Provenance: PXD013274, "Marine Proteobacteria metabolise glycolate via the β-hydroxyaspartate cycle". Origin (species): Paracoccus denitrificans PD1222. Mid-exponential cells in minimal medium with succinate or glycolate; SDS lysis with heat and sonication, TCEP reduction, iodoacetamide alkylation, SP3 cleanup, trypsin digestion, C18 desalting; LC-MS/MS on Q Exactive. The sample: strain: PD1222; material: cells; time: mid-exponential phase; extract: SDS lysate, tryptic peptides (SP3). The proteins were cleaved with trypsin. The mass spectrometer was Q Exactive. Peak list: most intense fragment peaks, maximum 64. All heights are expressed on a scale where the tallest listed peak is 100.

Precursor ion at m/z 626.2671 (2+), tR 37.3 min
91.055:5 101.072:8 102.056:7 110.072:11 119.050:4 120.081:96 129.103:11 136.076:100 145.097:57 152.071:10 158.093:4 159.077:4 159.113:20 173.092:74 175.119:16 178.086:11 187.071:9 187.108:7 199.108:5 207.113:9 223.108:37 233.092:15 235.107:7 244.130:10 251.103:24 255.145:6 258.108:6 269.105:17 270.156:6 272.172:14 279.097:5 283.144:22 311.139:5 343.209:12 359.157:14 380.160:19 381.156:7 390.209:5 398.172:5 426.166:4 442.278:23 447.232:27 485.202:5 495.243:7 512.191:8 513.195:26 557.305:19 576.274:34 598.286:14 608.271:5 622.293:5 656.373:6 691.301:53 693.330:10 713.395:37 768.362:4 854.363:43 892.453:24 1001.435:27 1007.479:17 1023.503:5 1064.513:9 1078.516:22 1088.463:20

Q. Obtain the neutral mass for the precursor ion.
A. The value is 1250.520 Da, the product of (m/z − 1.00728) and 2.

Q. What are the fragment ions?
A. 175.119 -> y1 +R, 390.209 -> y4 +SAG, 447.232 -> y5 +G, 576.274 -> y6 +E, 691.301 -> y7 +D, 854.363 -> y8 +Y, 1001.435 -> y9 +F, 1088.463 -> y10 +S, 251.103 -> b2 +YS, 398.172 -> b3 +F, 158.093 -> y1-NH3, 233.092 -> b2-H2O, 380.160 -> b3-H2O, 223.108 -> a2, 159.077 -> int. SA, 187.071 -> int. EG, 207.113 -> int. SF-CO, 235.107 -> int. SF, 279.097 -> int. YD, 283.144 -> int. FY-CO, 311.139 -> int. FY, 426.166 -> int. FYD, 513.195 -> int. SFYD, 102.056 -> immonium E, 120.081 -> immonium F, 136.076 -> immonium Y

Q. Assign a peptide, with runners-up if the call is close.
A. YSFYDEGSAGR 99%

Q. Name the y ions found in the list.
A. y1, y4, y5, y6, y7, y8, y9 and y10.

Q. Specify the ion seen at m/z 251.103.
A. The peak at m/z 251.103 is the ion b2, which here means the first 2 residues (YS), charge 1+.

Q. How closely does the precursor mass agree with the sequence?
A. Calculated m/z: 626.2675; error: -0.6 ppm.